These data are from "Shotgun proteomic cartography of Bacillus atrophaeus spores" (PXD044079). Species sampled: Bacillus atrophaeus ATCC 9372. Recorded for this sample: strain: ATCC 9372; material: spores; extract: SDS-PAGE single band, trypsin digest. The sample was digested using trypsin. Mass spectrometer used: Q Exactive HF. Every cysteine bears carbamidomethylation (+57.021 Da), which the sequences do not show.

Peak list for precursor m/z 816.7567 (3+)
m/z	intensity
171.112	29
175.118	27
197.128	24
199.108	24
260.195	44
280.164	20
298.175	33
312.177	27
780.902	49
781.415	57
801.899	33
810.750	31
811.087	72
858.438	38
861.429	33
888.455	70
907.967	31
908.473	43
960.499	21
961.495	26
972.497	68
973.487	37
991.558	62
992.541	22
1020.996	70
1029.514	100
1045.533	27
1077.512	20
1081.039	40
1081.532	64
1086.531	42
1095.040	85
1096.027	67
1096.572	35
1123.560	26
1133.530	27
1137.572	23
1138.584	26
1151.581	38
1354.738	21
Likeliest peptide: QRFEVIDSENLRDIVENMIK
Confidence: 90%
Chemical formula: C105H174N30O35S
Theoretical neutral mass: 2447.2479 Da
Precursor mass error: +0.2 ppm
Explained intensity: 52%
Backbone bonds with an ion: 9 of 19
From protein: Protein translocase subunit SecA (secA, A0ABM5M1H7)
Protein's organism: Bacillus atrophaeus
Peak labels:
- 260.195: y2
- 780.902: y13 2+
- 801.899: b13 2+
- 810.750: precursor-H2O 3+
- 811.087: precursor-NH3 3+
- 858.438: b14 2+
- 888.455: b7
- 907.967: b15 2+
- 908.473: b15 2+ M+1
- 961.495: y8
- 972.497: b16 2+
- 1020.996: b17-NH3 2+
- 1029.514: b17 2+
- 1086.531: b9-H2O
- 1095.040: b18 2+
- 1151.581: b19 2+